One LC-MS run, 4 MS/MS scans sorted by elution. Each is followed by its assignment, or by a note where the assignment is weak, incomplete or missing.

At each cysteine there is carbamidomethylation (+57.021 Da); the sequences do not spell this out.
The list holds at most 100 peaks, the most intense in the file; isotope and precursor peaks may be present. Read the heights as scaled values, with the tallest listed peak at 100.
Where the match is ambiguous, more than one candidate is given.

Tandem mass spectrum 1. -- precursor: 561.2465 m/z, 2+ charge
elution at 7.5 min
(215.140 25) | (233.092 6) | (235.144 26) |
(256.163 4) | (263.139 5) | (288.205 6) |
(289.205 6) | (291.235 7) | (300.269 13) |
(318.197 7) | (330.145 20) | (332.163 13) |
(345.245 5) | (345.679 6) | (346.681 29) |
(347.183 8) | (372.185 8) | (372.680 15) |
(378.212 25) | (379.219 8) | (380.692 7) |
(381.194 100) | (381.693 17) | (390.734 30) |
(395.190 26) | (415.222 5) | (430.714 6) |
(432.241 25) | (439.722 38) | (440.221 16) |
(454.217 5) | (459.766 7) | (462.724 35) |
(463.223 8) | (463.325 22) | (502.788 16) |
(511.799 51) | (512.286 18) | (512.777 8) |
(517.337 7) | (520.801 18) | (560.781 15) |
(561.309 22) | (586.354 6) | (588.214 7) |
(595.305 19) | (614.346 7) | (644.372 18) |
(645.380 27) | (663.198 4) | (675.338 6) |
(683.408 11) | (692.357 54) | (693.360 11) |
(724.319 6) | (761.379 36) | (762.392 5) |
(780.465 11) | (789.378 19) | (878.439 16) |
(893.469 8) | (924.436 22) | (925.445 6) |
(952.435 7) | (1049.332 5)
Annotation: 318.197 is y2 +HR[Label:13C(6)] | 432.241 is y3 +N | 595.305 is y4 +Y | 692.357 is y5 +P | 346.681 is y5(2+) | 263.139 is b2 +VY | 675.338 is y5-NH3 | 761.379 is y6-H3PO4 | 381.194 is y6-H3PO4(2+) | 924.436 is y7-H3PO4 | 462.724 is y7-H3PO4(2+) | 332.163 is b3-H3PO4 | 235.144 is a2 | 347.183 is y5(2+) iso1 | 381.693 is y6-H3PO4(2+) iso1 | 463.223 is y7-H3PO4(2+) iso1 | 693.360 is y5 iso1 | 925.445 is y7-H3PO4 iso1
Sequences that fit:
1. VYS[Phospho]PYNHR[Label:13C(6)], near certain, 99%
Molecular formula: C41[13C]6H67N14O16P
Share of listed intensity explained: 40%
Bond coverage: 5 of 7
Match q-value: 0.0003
Organism: Homo sapiens

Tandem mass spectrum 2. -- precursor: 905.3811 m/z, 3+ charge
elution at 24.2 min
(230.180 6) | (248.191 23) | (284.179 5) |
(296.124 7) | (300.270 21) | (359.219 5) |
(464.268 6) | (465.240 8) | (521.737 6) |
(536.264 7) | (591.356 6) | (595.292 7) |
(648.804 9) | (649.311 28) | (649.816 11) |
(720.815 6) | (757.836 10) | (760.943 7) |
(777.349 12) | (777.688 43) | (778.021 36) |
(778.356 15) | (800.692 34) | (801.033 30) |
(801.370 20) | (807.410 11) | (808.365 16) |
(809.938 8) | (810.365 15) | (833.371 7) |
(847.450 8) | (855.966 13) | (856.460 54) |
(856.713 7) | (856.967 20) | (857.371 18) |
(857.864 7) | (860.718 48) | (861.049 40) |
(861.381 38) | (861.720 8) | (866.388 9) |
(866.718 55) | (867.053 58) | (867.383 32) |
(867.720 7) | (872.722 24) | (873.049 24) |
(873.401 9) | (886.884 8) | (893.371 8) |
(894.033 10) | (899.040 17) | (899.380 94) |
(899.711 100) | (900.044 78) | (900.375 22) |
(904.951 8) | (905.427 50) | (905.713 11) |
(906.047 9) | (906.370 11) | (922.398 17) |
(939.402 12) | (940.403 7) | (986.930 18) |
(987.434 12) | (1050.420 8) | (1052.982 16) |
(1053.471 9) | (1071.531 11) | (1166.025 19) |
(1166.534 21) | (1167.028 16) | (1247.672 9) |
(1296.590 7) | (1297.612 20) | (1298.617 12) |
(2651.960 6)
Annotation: 248.191 is y2 +PK[Label:2H(4)] | 465.240 is y4 +GC | 810.365 is y7 +SEE | 939.402 is y8 +E | 1071.531 is y9 +K[Label:2H(4)] | 536.264 is y9(2+) | 1297.612 is y11 +PE | 649.311 is y11(2+) | 757.836 is y13(2+) +GC | 886.884 is y15(2+) +EE | 922.398 is y16(2+) +A | 986.930 is y17(2+) +E | 1052.982 is y18(2+) +K[Label:2H(4)] | 1166.025 is y20(2+) +PE | 777.688 is y20(3+) | 230.180 is y2-H2O | 720.815 is y12-NH3(2+) | 872.722 is p-H3PO4(3+) | 899.380 is p-H2O(3+) | 649.816 is y11(2+) iso1 | 778.021 is y20(3+) iso1 | 778.356 is y20(3+) iso2 | 873.049 is p-H3PO4(3+) iso1 | 899.711 is p-H2O(3+) iso1 | 900.044 is p-H2O(3+) iso2 | 900.375 is p-H2O(3+) iso3 | 940.403 is y8 iso1 | 987.434 is y17(2+) iso1 | 1166.534 is y20(2+) iso1 | 1167.028 is y20(2+) iso2 | 1298.617 is y11 iso1
Sequences that fit:
1. ESS[Phospho]PEK[Label:2H(4)]EAEEGCPEK[Label:2H(4)]ESEEGCPK[Label:2H(4)], likely, 75%
2. ES[Phospho]SPEK[Label:2H(4)]EAEEGCPEK[Label:2H(4)]ESEEGCPK[Label:2H(4)], long shot, 20%
Same sequence; the site is what is uncertain.
Organism: Homo sapiens

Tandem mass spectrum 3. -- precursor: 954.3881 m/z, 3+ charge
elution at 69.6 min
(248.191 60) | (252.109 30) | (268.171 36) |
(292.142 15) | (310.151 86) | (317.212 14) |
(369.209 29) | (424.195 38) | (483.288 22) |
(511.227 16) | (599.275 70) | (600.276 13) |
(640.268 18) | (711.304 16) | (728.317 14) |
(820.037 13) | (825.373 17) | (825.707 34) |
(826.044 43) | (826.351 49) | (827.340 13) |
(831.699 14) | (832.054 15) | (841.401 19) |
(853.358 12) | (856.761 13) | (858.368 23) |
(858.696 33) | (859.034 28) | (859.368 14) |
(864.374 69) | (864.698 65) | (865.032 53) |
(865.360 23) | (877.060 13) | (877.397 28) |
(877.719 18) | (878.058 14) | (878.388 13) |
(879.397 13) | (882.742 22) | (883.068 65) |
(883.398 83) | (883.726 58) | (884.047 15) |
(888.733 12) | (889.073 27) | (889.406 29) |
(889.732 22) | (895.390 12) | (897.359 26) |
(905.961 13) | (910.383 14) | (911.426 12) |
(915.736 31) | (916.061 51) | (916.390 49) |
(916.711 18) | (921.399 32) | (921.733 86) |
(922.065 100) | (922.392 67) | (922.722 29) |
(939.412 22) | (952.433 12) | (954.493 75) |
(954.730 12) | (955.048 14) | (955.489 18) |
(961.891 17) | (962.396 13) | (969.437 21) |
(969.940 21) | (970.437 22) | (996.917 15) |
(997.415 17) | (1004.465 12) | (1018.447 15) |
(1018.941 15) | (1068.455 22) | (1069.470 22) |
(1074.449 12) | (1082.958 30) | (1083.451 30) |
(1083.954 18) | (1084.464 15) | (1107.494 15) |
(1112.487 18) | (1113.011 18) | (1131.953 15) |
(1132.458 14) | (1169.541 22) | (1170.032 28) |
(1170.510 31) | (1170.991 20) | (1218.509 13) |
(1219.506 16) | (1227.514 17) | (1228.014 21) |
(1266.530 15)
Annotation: 248.191 is y2 +PK[Label:2H(4)] | 599.275 is y5 +PSS[Phospho] | 728.317 is y6 +E | 841.401 is y7 +L | 1107.494 is y9 +HE | 897.359 is y14(2+) | 310.151 is b3 +TAH | 424.195 is b4 +N | 511.227 is b5 +S | 640.268 is b6 +E | 711.304 is b7 +A | 939.412 is b9 +DL | 1068.455 is b10 +E | 1131.953 is b19(2+) | 317.212 is y3-H3PO4 | 952.433 is y8-H2O | 969.437 is y16-H3PO4(2+) | 1170.510 is y20-H3PO4(2+) | 1227.514 is y21-H3PO4(2+) | 292.142 is b3-H2O | 921.399 is b9-H2O | 1266.530 is b12-H3PO4 | 1018.447 is b18-H3PO4(2+) | 1082.958 is b19-H3PO4(2+) | 911.426 is a9 | 921.733 is p-H3PO4(3+) | 252.109 is internal-HN | 600.276 is y5 iso1 | 922.065 is p-H3PO4(3+) iso1 | 922.392 is p-H3PO4(3+) iso2 | 922.722 is p-H3PO4(3+) iso3 | 969.940 is y16-H3PO4(2+) iso1 | 970.437 is y16-H3PO4(2+) iso2 | 1018.941 is b18-H3PO4(2+) iso1 | 1083.451 is b19-H3PO4(2+) iso1 | 1083.954 is b19-H3PO4(2+) iso2 | 1084.464 is b19-H3PO4(2+) iso3 | 1132.458 is b19(2+) iso1 | 1228.014 is y21-H3PO4(2+) iso1
Sequences that fit:
1. TAHNSEADLEES[Phospho]FNEHELEPSS[Phospho]PK[Label:2H(4)], near certain, 98%
Molecular formula: C113H167[2H]4N31O52P2
Share of listed intensity explained: 41%
Bond coverage: 12 of 23
Organism: Homo sapiens

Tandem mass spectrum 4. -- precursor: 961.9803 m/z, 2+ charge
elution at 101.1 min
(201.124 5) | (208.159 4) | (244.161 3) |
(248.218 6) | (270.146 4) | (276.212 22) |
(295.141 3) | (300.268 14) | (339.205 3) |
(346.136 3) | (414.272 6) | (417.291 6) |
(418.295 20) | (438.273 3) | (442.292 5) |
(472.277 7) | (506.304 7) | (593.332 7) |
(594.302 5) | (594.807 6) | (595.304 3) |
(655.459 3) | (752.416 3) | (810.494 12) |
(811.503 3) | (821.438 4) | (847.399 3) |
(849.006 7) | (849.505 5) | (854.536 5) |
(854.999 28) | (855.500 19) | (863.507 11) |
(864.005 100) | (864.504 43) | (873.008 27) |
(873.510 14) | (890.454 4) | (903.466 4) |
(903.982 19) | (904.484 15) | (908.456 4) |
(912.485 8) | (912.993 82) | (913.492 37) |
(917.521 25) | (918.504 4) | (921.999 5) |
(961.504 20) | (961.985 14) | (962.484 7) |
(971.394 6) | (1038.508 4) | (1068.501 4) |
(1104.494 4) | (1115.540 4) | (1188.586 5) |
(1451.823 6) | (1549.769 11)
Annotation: 506.304 is y4 | 593.332 is y5 +S | 917.521 is y8 +PLN | 276.212 is b2 +R[Label:13C(6)]I | 752.416 is b6 | 1549.769 is y14-H3PO4 | 442.292 is b4-H3PO4 | 821.438 is b7-H2O | 908.456 is b8-H3PO4 | 248.218 is a2 | 912.993 is p-H3PO4(2+) | 961.985 is p(2+) | 913.492 is p-H3PO4(2+) iso1 | 962.484 is p(2+) iso1
Sequences that fit:
1. R[Label:13C(6)]IPS[Phospho]IVSS[Phospho]PLNSPLDR[Label:13C(6)], toss-up, 60%
2. R[Label:13C(6)]IPS[Phospho]IVS[Phospho]SPLNSPLDR[Label:13C(6)], long shot, 25%
Same sequence; the site is what is uncertain.
Organism: Homo sapiens

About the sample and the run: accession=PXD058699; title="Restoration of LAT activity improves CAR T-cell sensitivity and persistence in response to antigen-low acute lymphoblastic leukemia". Biological source: Homo sapiens. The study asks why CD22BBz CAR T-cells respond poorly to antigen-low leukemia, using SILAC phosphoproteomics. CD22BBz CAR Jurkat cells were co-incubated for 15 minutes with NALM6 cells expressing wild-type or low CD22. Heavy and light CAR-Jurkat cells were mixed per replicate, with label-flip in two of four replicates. Sample details: strain: Jurkat (CD22BBz CAR clone) co-incubated with NALM6; material: cells; time: 15 min co-incubation; extract: phosphopeptides (TiO2 and Fe-NTA enrichment); fraction: high pH fraction 5. The protease here was trypsin. Fragmentation by HCD; spectra measured on Q Exactive HF-X.